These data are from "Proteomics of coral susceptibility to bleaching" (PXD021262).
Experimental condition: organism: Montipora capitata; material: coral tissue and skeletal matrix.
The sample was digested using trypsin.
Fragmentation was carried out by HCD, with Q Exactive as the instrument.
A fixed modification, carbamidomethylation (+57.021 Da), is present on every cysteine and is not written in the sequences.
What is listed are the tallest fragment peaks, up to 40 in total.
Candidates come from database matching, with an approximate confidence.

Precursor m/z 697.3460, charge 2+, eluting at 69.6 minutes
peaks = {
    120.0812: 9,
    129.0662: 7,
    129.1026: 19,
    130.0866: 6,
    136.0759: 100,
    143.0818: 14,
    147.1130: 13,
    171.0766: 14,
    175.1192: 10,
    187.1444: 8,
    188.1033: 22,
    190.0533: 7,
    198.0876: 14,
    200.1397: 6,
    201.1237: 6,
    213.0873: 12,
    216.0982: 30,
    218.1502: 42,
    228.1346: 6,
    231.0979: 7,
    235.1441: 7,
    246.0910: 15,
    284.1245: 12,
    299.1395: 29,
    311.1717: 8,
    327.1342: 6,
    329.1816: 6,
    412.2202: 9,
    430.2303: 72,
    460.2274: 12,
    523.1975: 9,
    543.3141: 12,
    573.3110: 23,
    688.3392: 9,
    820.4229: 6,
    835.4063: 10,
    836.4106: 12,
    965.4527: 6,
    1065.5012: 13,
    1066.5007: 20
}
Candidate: NTINMNYLPDAK
Reliability: weak
Could also be: NTLNMNYLPDAK (weak)
Precursor neutral mass: 1392.677 Da
Ion assignments (first sequence): 136.0759: Imm-Y; 430.2303: y4; 218.1502: y2; 216.0982: b2; 188.1033: a2; 129.1026: y1-H2O; 246.0910: int NM; 198.0876: b2-H2O; 147.1130: y1; 1065.5012: y9; 213.0873: int PD; 543.3141: y5; 284.1245: int PDA; 412.2202: y4-H2O; 688.3392: p-H2O++; 523.1975: int NMNY; 311.1717: b3-H2O; 228.1346: int IN; 200.1397: y2-H2O; 201.1237: y2-NH3; 329.1816: b3; 130.0866: y1-NH3; 820.4229: y7